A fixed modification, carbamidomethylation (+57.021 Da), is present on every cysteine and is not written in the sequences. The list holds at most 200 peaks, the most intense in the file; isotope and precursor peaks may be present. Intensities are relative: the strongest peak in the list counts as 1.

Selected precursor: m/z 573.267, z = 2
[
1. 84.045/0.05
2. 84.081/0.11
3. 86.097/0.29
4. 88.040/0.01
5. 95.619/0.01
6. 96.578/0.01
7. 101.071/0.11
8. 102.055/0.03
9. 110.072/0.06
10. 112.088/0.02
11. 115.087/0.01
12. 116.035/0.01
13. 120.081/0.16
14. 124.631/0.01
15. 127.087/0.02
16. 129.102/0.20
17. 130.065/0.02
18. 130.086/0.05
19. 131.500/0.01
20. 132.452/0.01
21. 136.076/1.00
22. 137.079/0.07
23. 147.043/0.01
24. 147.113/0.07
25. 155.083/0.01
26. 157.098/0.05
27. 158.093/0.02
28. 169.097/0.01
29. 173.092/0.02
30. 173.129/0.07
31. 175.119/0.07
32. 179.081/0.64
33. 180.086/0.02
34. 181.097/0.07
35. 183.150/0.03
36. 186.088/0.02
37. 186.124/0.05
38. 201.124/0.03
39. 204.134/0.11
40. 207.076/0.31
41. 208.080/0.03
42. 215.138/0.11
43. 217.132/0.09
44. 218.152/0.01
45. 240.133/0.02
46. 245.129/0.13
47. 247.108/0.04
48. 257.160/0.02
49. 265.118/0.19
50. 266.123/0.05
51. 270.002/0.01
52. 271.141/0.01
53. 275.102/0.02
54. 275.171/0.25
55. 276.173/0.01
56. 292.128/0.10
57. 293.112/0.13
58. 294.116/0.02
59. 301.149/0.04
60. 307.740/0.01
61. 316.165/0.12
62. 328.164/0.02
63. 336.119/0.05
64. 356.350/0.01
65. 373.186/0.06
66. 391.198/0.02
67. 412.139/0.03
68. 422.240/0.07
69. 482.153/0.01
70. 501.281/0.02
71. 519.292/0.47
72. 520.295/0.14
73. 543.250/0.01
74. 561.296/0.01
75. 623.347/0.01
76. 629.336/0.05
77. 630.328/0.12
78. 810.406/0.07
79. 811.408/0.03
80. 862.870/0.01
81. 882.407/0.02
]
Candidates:
1. [Carbamyl]-YEYQPFAGK	99%
Chemical formula: C54H72N12O16
Monoisotopic mass: 1144.5189 Da
Backbone bonds with an ion: 7 of 8
Observed mass: 1144.519 Da
Order taken from the database: Y3-Q4
Ions assigned: 147.113 = y1; 204.134 = y2; 275.171 = y3; 422.240 = y4; 519.292 = y5; 207.076 = b1; 336.119 = b2; 129.102 = y1-H2O; 130.086 = y1-NH3; 186.124 = y2-H2O; 257.160 = y3-H2O; 630.328 = y6-NH3; 179.081 = a1; 217.132 = int. PF-CO; 245.129 = int. PF; 265.118 = int. EY-CO; 275.102 = int. EY-H2O; 292.128 = int. YQ; 293.112 = int. EY; 316.165 = int. PFA; 373.186 = int. QPF; 84.045 = imm(E-H2O); 84.081 = imm(K-NH3); 101.071 = imm(Q); 102.055 = imm(E); 120.081 = imm(F); 136.076 = imm(Y); 137.079 = imm(Y) isotope; 180.086 = a1 isotope; 208.080 = b1 isotope; 266.123 = int. EY-CO isotope; 276.173 = y3 isotope; 294.116 = int. EY isotope; 520.295 = y5 isotope

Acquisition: The sample was taken from Homo sapiens. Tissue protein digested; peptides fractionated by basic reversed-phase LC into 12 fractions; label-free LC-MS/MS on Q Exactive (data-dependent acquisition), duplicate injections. Sample conditions: material: lung tissue; clinical group: lung squamous cell carcinoma tumor; method: label-free LC-MS/MS, Q Exactive, basic reversed-phase fractionation; fraction: bRPLC fraction 10. Peptides were generated by digestion with trypsin. Note that fragmentation was by HCD.